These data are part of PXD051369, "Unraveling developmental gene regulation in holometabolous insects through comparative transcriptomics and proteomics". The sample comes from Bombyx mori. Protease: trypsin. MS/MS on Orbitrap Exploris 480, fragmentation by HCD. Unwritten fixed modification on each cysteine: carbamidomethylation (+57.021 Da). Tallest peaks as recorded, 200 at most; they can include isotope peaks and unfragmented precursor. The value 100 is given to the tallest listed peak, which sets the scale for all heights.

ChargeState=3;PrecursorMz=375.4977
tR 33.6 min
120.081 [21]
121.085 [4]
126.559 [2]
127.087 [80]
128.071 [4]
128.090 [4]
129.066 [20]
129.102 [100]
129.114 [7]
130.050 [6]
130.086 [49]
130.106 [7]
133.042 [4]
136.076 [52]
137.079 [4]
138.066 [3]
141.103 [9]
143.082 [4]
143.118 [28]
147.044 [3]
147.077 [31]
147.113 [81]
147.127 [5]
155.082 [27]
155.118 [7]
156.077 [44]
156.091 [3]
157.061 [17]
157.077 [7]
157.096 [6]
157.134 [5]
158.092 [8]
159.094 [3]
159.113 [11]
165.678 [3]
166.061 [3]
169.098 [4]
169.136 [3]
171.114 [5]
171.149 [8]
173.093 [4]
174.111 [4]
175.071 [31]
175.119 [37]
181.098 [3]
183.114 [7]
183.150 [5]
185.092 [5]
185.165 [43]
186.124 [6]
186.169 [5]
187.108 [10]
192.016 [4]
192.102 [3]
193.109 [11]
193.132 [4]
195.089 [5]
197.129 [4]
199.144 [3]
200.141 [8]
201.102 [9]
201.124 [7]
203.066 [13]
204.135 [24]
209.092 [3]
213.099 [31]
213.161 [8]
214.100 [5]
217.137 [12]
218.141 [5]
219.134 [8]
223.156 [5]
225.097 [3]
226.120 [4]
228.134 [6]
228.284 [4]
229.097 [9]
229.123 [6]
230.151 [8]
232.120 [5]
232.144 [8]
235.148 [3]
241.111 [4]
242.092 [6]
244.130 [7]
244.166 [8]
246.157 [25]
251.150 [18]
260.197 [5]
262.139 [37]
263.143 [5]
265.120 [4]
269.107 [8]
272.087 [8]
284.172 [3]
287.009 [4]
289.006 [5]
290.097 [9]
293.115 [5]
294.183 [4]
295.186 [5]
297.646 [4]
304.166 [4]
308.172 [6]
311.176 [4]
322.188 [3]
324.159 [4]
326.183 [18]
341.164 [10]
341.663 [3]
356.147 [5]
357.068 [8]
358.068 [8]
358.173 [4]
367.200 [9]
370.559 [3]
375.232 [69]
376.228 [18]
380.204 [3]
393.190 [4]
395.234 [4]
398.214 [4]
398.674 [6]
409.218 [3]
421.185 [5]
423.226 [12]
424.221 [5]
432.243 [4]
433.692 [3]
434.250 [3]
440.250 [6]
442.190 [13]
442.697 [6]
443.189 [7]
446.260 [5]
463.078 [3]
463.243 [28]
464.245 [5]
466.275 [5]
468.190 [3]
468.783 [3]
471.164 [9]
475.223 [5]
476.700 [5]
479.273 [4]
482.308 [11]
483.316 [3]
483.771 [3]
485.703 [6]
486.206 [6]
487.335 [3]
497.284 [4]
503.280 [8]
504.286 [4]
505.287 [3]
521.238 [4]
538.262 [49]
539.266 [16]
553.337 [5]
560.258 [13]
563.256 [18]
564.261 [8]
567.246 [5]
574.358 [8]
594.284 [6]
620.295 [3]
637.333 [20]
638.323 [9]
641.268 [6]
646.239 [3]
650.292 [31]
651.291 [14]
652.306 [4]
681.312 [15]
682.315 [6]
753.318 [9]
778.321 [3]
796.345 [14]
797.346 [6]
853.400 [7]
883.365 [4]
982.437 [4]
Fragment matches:
  156.077 y1
  213.099 y2
  326.183 y3
  463.243 y4
  232.120 y4^2
  594.284 y5
  297.646 y5^2
  681.312 y6
  341.164 y6^2
  796.345 y7
  398.674 y7^2
  883.365 y8
  442.190 y8^2
  485.703 y9^2
  155.082 b2
  138.066 y1-H2O
  195.089 y2-H2O
  308.172 y3-H2O
  778.321 y7-H2O
  476.700 y9-H2O^2
  127.087 a2
  272.087 internal-SSD-H2O
  290.097 internal-SSD
  471.164 internal-DSMH
  128.090 a2 13C
  214.100 y2 13C
  341.663 y6^2 13C
  464.245 y4 13C
  486.206 y9^2 13C
  682.315 y6 13C
  797.346 y7 13C
Top candidate: GPSSDSMHLGH
Confidence in the match: secure
Modified residues: none
Chemical formula: C45H69N15O17S
Mass error: -0.3 ppm
Cleavages seen: 9 of 10
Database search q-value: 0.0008
Protein: Tryptophan--tRNA ligase, cytoplasmic (A0A8R1WEP8)
Location: 96-106
Species: Bombyx mori